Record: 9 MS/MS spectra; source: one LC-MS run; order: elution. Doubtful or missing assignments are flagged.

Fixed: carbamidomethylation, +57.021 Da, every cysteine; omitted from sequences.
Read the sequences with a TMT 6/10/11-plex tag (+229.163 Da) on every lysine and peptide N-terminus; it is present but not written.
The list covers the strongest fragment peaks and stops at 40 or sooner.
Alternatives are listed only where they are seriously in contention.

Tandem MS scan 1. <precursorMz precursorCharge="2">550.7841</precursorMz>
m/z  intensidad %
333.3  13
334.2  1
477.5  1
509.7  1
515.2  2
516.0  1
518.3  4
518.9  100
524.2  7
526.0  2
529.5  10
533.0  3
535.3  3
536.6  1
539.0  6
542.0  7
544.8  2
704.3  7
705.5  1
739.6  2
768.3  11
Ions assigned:
ion	m/z
y3	333.3
b4	768.3
Best match: YLM[Oxidation]DTGR
How sure: tentative, 60%

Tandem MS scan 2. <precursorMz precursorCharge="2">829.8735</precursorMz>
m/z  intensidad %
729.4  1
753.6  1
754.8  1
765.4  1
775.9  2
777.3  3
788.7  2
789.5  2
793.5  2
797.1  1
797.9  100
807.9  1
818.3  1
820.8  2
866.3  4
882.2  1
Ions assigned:
ion	m/z
y6	777.3
prec-H2O(2+)	820.8
Best match: TTSSM[Oxidation]EPNEMMR
How sure: tentative, 40%
Other candidates: TTSSMEPNEM[Oxidation]MR (doubtful, 10%); TTSSMEPNEMM[Oxidation]R (doubtful, 10%)
These differ only in where the modification sits.

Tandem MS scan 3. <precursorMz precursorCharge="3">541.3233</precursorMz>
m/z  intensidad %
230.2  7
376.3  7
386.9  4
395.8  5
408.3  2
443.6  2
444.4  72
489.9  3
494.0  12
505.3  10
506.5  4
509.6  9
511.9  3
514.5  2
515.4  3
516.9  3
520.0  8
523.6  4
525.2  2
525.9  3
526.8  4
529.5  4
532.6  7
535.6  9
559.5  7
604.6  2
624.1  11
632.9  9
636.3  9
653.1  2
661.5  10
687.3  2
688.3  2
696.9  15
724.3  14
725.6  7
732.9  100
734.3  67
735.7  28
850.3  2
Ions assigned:
ion	m/z
y1	376.3
y2	505.3
y3	636.3
y5	850.3
y6(2+)	604.6
y7(2+)	661.5
b3(2+)	386.9
b4(2+)	444.4
b5(2+)	494.0
b6(2+)	559.5
b7(2+)	624.1
prec-H2O(3+)	535.6
y2+i	506.5
Best match: ANKDVMEK
How sure: confident, 99%

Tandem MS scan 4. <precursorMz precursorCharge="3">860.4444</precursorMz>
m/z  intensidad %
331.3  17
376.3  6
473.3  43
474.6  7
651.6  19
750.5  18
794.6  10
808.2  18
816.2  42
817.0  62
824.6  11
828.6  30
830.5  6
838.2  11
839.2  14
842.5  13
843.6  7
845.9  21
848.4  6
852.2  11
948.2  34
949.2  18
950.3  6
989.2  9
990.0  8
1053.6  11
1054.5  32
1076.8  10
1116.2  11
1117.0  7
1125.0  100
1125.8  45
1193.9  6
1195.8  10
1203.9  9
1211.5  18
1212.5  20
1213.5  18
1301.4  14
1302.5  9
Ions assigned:
ion	m/z
y1	376.3
y2	473.3
y6	948.2
y18(2+)	1076.8
y19(2+)	1125.0
b1	331.3
b10	1301.4
b10(2+)	651.6
b14(2+)	816.2
y19-H2O(2+)	1116.2
y6+i	949.2
b10+i	1302.5
Best match: TPPPRPSPLEAGSDGCEEPK
How sure: fairly confident, 90%

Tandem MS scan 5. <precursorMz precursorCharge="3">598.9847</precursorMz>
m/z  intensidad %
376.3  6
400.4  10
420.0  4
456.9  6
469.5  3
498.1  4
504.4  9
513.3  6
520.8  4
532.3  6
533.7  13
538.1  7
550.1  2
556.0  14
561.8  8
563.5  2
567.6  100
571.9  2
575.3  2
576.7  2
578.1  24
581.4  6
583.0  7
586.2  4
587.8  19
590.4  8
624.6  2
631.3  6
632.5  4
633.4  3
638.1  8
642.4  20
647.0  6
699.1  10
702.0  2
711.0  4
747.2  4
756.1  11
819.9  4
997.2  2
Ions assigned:
ion	m/z
b8(2+)	533.7
b9(2+)	583.0
b3-H2O	590.4
Best match: QHLDDVGAVPMVER
How sure: fairly confident, 90%

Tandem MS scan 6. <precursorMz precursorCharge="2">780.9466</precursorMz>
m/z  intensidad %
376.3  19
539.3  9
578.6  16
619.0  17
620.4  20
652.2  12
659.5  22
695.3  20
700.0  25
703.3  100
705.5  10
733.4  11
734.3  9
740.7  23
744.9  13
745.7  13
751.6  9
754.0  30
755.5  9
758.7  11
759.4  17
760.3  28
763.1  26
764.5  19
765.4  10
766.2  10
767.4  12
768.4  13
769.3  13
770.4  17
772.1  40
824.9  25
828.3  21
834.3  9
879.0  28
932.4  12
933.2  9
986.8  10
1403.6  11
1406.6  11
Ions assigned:
ion	m/z
y1	376.3
y5	828.3
b3	620.4
b4	733.4
a4	705.5
prec-H2O(2+)	772.1
Best match: VQYLGYTMK
How sure: fairly confident, 90%

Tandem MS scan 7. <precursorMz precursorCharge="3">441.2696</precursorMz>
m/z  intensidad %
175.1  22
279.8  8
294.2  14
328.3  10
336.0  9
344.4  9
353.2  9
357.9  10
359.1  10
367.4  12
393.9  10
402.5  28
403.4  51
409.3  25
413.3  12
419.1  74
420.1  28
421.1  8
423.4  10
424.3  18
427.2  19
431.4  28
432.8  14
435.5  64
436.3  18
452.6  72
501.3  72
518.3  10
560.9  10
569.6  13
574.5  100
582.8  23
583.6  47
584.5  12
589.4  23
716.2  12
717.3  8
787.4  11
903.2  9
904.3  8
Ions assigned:
ion	m/z
y1	175.1
y3	419.1
y4	518.3
y5	589.4
b4(2+)	367.4
b6(2+)	452.6
b8(2+)	574.5
b5-H2O(2+)	393.9
prec-H2O(3+)	435.5
y3+i	420.1
Best match: RLSFAVPFR
How sure: confident, 99%

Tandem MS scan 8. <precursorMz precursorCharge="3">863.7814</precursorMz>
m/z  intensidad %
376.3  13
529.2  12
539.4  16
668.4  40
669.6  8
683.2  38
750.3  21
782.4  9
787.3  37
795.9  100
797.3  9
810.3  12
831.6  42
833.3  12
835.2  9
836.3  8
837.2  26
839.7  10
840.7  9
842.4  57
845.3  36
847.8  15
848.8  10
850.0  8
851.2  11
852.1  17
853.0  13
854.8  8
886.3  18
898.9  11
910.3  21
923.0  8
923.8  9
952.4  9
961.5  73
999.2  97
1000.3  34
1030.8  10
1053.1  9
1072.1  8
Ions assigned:
ion	m/z
y1	376.3
y2	539.4
y3	668.4
y6	952.4
y12(2+)	795.9
b3	529.2
b6	886.3
b14(2+)	847.8
b16(2+)	961.5
Best match: ANNPPYLPPEAEDGNIEYK
How sure: fairly confident, 90%

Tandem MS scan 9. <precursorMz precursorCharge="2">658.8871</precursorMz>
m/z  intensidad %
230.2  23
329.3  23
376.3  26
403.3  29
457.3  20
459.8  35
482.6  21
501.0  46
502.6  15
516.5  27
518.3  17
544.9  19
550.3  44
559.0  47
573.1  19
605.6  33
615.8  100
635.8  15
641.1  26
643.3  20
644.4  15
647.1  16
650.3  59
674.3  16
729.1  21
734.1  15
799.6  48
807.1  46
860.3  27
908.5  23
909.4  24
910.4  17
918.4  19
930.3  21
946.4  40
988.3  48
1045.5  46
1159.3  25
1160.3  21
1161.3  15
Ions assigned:
ion	m/z
y4	518.3
y6	674.3
y7	860.3
y8	988.3
b1	329.3
b2	457.3
b3	643.3
b5	799.6
b6	946.4
b7	1045.5
a6	918.4
prec-H2O(2+)	650.3
Best match: VQWGVFVPR
How sure: confident, 99%

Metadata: Sample from Homo sapiens. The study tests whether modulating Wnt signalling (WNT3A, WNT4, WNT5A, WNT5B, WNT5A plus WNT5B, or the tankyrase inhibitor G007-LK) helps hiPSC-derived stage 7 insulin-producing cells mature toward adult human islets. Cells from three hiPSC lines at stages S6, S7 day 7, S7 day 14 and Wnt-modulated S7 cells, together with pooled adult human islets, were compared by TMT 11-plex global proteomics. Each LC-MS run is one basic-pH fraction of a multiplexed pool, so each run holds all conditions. The sample: run type: fraction series; material: hiPSC-derived pancreatic endocrine cells and adult pancreatic islets (mixed in TMT pool); extract: basic pH reversed-phase peptide fraction. Proteins were cut into peptides with trypsin. Instrument: Orbitrap Fusion (fragmentation by CID). Low-resolution MS/MS; allow 0.5 m/z on fragment masses.